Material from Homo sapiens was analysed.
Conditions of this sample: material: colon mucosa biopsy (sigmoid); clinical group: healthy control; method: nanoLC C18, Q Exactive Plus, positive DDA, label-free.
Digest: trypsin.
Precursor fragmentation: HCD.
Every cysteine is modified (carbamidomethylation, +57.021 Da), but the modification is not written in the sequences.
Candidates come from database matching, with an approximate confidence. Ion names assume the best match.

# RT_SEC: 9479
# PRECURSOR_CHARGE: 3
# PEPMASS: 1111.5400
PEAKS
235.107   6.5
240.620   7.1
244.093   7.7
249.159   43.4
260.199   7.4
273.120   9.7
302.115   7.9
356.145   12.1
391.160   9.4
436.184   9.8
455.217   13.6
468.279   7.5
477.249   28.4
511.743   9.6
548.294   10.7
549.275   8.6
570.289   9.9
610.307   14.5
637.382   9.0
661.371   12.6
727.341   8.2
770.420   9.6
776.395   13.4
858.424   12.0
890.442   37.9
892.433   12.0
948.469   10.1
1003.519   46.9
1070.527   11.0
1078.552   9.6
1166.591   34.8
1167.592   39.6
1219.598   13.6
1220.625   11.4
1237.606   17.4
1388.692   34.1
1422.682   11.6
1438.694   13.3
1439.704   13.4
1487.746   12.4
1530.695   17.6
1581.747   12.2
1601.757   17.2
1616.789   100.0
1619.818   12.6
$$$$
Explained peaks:
m/z 260.199: y2
m/z 273.120: int. SNA
m/z 436.184: int. YSNA
m/z 477.249: y4
m/z 548.294: y5
m/z 610.307: y11-H2O++
m/z 661.371: y6
m/z 776.395: y7
m/z 890.442: y8
m/z 1003.519: y9
m/z 1166.591: y10
m/z 1167.592: y10 iso1
m/z 1219.598: y11-H2O
m/z 1237.606: y11
m/z 1438.694: y13
m/z 1439.704: y13 iso1
m/z 1601.757: y14
Best hit: DRLLLATMESMN(+0.98)GGKLYSNAYLNDLAGCIK
P(correct): 0.80
Other contenders: DRLLLATMESMNGGKLYSNAYLNDLAGCIK via the M+1 peak - 0.05
From protein: Aldehyde dehydrogenase 1A1 (ALDH1A1, P00352); Organism: Homo sapiens; Observed mass: 3331.598 Da